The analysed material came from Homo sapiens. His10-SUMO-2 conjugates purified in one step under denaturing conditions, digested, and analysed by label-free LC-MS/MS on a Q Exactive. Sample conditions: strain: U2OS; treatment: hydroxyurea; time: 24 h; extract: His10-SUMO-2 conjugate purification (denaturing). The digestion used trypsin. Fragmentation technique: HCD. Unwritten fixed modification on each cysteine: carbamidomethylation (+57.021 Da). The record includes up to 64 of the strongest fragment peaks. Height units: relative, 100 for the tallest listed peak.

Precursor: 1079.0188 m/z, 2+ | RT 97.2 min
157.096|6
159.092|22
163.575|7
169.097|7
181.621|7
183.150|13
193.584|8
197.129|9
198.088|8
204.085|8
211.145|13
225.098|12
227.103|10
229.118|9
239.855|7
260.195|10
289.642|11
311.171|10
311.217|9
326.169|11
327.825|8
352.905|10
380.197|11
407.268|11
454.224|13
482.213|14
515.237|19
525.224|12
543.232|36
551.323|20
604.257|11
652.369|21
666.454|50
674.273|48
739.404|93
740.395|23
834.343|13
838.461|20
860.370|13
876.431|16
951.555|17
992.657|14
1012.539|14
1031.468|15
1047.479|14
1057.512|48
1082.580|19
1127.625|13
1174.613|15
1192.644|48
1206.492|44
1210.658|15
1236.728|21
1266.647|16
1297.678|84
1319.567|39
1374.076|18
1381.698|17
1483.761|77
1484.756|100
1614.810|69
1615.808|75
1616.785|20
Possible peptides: {"[Carbamyl]-FQSHMWSQMLVSTSGFLK": "99%"}
Elemental formula: C97H145N25O27S2; Mass error: +2.2 ppm; Matched intensity: 63%; Backbone bonds with an ion: 13 of 17; Protein match: Transcription initiation factor TFIID subunit 2 (TAF2, Q6P1X5); Residues: 488-505; Species: Homo sapiens; Precursor neutral mass: 2156.023 Da; Order not fixed by the main ion series: F1-S3, S14-G15, L17-K18
Fragment ions:
159.092 → imm(W)
225.098 → int. SH
260.195 → y2
407.268 → y3
515.237 → a4
525.224 → b4-H2O
543.232 → b4
551.323 → y5
652.369 → y6
674.273 → b5
739.404 → y7
838.461 → y8
876.431 → y15++
951.555 → y9
1082.580 → y10
1192.644 → y11-H2O
1206.492 → b9
1210.658 → y11
1297.678 → y12
1319.567 → b10
1483.761 → y13
1484.756 → y13 isotope
1614.810 → y14
1615.808 → y14 isotope